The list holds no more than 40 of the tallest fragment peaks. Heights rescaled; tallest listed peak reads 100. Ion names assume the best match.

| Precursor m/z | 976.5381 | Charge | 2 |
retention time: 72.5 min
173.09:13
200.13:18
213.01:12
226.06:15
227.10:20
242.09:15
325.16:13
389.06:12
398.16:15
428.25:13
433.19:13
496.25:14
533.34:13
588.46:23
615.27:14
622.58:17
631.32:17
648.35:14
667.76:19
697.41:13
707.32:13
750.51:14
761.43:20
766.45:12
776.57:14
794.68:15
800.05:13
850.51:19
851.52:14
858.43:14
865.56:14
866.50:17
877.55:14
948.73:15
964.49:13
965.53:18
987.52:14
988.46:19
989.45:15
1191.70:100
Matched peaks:
| m/z | ion |
|---|---|
| 398.16 | y(3) |
| 697.41 | y(6) |
| 1191.70 | y(11) |
| 242.09 | b(2) |
| 648.35 | b(5) |
| 761.43 | b(6) |
| 858.43 | b(7) |
| 631.32 | b(5)-NH3 |
Peptide call: LQEYNIPGVIQSVIGWK(+8), 0.85
Modified residues: a heavy SILAC label on K17 | Theoretical neutral mass: 1951.0658 Da | Precursor mass error: -2.2 ppm | Explained intensity: 30% | Bonds covered: 6 of 16 | Source protein: Phosphatidate cytidylyltransferase 2 (CDS2, O95674) | Organism: Homo sapiens | Neutral mass: 1951.062 Da

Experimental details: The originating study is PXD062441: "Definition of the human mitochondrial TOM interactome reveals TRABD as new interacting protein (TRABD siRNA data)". Species of origin: Homo sapiens. Experimental condition: strain: HEK293 Flp-In T-REx; material: whole cell lysate; medium: SILAC DMEM high glucose with 10% dialyzed FBS; time: 72 h after siRNA transfection; silac mix: TRABD siRNA versus non-targeting siRNA. The peptides come from proteins digested with trypsin. Instrument: Orbitrap Ascend; fragmentation: HCD. The fragment scans are low resolution (about ±0.5 m/z).